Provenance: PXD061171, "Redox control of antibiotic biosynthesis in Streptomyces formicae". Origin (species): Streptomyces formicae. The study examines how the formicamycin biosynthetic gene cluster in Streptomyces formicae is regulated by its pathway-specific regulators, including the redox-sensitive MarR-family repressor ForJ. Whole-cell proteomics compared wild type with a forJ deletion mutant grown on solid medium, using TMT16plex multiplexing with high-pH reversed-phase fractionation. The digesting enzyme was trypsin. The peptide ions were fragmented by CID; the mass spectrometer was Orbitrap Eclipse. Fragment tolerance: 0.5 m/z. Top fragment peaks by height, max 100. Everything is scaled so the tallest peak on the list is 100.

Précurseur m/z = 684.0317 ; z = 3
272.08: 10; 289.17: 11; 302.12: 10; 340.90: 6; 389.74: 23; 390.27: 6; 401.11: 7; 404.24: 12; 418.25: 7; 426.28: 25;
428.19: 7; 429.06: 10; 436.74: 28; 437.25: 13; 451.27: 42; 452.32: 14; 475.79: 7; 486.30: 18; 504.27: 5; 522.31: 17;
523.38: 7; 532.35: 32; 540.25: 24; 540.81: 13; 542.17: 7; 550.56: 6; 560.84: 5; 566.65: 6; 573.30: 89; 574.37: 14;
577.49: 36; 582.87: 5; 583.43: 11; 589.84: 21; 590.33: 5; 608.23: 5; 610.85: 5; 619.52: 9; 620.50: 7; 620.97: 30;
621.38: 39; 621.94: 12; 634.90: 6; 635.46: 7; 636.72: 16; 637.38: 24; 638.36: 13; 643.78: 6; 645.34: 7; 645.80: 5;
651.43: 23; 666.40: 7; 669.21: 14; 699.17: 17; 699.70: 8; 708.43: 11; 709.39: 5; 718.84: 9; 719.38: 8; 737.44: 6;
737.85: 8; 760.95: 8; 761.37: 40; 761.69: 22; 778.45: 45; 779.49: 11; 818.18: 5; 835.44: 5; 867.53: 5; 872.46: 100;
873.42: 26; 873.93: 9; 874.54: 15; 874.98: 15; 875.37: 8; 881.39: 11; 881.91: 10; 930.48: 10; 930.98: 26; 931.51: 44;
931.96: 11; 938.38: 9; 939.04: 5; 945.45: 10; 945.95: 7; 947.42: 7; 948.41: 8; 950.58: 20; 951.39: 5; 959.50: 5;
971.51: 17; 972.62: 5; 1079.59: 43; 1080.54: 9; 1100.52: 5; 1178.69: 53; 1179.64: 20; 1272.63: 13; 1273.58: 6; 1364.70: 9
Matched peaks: {"y(2) +NR": 289.17, "y(3) +H": 426.28, "y(4) +F": 573.30, "y(6) +WI": 872.46, "y(6)^2": 436.74, "y(7) +V": 971.51, "y(7)^2": 486.30, "y(8) +E": 1100.52, "y(9)^2 +D": 608.23, "y(10) +G": 1272.63, "y(10)^2": 636.72, "b(1) +[TMTpro]-V": 404.24, "b(2) +Q": 532.35, "b(4) +FV": 778.45, "b(5) +G": 835.44, "b(6) +D": 950.58, "b(7) +E": 1079.59, "b(7)^2": 540.25, "b(8) +V": 1178.69, "b(8)^2": 589.84, "b(9) +W": 1364.70, "b(12)^2 +IFH": 881.39, "b(13)^2 +N": 938.38, "a(2)": 504.27, "a(3)": 651.43, "y(4) iso1": 574.37, "b(4) iso1": 779.49, "y(6) iso1": 873.42, "b(6) iso1": 951.39, "y(7) iso1": 972.62, "b(7) iso1": 1080.54, "b(8) iso1": 1179.64, "y(10) iso1": 1273.58}
Best match: [TMTpro]-VQFVGDEVWIFHNR (secure)
PTMs: a TMTpro tag on the N-terminus; Formula: C90[13C]7H141N23[15N]2O24; Explained intensity: 48%; Backbone bonds with an ion: 12 of 13; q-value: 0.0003; Protein match: Secreted protein (KY5_0094c, A0A291Q0K8); Position in protein: 109-122; Species: Streptomyces formicae; Measured neutral mass: 2049.073 Da